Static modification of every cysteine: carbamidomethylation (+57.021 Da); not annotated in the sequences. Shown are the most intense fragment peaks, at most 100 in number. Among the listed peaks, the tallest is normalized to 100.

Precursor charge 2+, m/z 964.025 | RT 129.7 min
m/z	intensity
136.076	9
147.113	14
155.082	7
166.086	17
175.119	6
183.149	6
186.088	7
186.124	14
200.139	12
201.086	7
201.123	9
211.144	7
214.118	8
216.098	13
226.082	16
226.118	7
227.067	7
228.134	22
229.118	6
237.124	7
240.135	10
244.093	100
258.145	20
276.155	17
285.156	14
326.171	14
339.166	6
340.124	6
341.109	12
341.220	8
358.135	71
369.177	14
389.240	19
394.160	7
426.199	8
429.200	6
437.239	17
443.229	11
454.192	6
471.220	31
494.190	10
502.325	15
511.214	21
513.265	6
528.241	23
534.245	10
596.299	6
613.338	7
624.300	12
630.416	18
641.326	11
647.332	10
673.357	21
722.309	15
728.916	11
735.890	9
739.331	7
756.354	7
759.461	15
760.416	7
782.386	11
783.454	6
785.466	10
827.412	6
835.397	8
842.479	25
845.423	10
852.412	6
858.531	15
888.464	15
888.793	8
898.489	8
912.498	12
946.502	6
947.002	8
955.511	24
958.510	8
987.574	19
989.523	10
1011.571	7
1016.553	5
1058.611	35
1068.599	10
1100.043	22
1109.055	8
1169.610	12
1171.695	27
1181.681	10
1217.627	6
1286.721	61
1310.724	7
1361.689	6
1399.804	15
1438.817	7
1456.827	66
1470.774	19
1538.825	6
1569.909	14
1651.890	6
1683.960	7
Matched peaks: 147.11 -> y1, 200.14 -> NL-CO internal, 201.09 -> AE internal, 201.12 -> ID-CO internal, 216.10 -> a2, 226.08 -> b2-H2O, 227.07 -> b2-NH3, 228.13 -> NL internal, 229.12 -> ID internal, 244.09 -> b2, 258.15 -> y2-H2O, 276.16 -> y2, 285.16 -> NLG internal, 340.12 -> b3-H2O, 341.11 -> b3-NH3, 358.14 -> b3, 389.24 -> y3, 429.20 -> DLAE internal, 443.23 -> a4, 454.19 -> b4-NH3, 471.22 -> b4, 502.33 -> y4, 511.21 -> b5-NH3, 528.24 -> b5, 624.30 -> b6-NH3, 630.42 -> y5, 641.33 -> b6, 728.92 -> y13++, 739.33 -> b7-NH3, 756.35 -> b7, 759.46 -> y6, 785.47 -> y14++, 842.48 -> y15++, 852.41 -> b8-NH3, 858.53 -> y7, 898.49 -> y16-NH3++, 955.51 -> parent-NH3++, 987.57 -> y8, 1058.61 -> y9, 1171.70 -> y10, 1286.72 -> y11, 1399.80 -> y12, 1438.82 -> y13-H2O, 1456.83 -> y13, 1569.91 -> y14, 1651.89 -> b15, 1683.96 -> y15
Assignment: NENLGIDLAEVEKLLEK
Posterior probability: 0.99
Lower-ranked matches: none found
Modified residues: none
Elemental formula: C84H143N21O30
Explained intensity: 64%
Bonds covered: 15 of 16
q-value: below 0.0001
From protein: Spectrin beta chain (NEMVEDRAFT_v1g165235, A7S1C0)
Species: Nematostella vectensis
Observed mass: 1926.035 Da
Residues the ladder does not order: N1-E2

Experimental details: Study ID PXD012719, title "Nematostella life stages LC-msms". This sample is of Nematostella vectensis origin. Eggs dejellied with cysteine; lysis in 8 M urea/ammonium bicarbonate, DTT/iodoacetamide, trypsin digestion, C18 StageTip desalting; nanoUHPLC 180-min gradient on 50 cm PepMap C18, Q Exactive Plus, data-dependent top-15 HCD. For digestion, trypsin was used. Tandem mass spectra were obtained by HCD.